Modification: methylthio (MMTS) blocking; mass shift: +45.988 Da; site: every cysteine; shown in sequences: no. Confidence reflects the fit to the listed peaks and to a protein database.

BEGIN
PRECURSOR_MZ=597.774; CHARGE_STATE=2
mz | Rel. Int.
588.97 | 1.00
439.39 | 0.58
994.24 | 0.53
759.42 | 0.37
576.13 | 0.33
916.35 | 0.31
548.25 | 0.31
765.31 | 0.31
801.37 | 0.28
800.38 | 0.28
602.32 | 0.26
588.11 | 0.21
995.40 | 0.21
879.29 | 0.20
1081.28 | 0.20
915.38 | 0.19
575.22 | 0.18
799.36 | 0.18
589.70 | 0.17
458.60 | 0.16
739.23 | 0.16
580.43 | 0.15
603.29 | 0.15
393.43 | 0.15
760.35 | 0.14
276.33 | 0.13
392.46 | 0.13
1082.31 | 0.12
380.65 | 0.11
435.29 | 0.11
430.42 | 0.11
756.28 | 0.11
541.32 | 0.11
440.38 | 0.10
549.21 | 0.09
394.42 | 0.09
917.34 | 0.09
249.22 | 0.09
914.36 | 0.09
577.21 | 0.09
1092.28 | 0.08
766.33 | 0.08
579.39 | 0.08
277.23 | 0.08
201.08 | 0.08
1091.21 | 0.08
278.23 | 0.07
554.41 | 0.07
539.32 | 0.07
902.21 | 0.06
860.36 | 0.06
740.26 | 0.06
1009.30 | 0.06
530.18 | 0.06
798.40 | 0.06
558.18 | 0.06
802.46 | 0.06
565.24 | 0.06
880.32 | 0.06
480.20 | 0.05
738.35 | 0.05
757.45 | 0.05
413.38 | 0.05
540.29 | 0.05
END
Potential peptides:
1. LSDNYYYTR (prob. 99%)
Mods: none
Molecular formula: C54H75N13O18
Monoisotopic mass: 1193.5353 Da
Explained intensity: 50%
Bond coverage: 7 of 8
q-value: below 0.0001
Protein: NADH dehydrogenase [ubiquinone] 1 alpha subcomplex subunit 7 (BEMITA_LOCUS2905, A0A9P0A3T5)
Organism: Bemisia tabaci
Neutral mass: 1193.533 Da
Residues whose order the peaks leave open: T8-R9
Annotated peaks: [(201.08, "b2+"), (276.33, "y2+"), (439.39, "y3+"), (440.38, "y3+ 13C"), (541.32, "y8++"), (565.24, "a5+"), (575.22, "b5-H2O+"), (576.13, "b5-NH3+"), (577.21, "b5-NH3+ 13C"), (588.97, "precursor-H2O++"), (602.32, "y4+"), (738.35, "b6-H2O+"), (739.23, "b6-NH3+"), (740.26, "b6-NH3+ 13C"), (756.28, "b6+"), (757.45, "b6+ 13C"), (765.31, "y5+"), (766.33, "y5+ 13C"), (879.29, "y6+"), (880.32, "y6+ 13C"), (902.21, "b7-NH3+"), (994.24, "y7+"), (995.40, "y7+ 13C"), (1081.28, "y8+"), (1082.31, "y8+ 13C")]

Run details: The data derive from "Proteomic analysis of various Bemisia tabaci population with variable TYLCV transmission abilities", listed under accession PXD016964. The sample under study is from Bemisia tabaci. Sample details: material: whole adult insects; medium: cotton seedlings. Enzymatic digestion was performed using trypsin. Source instrument: LTQ Orbitrap Velos. Fragment m/z values are accurate only to about 0.5.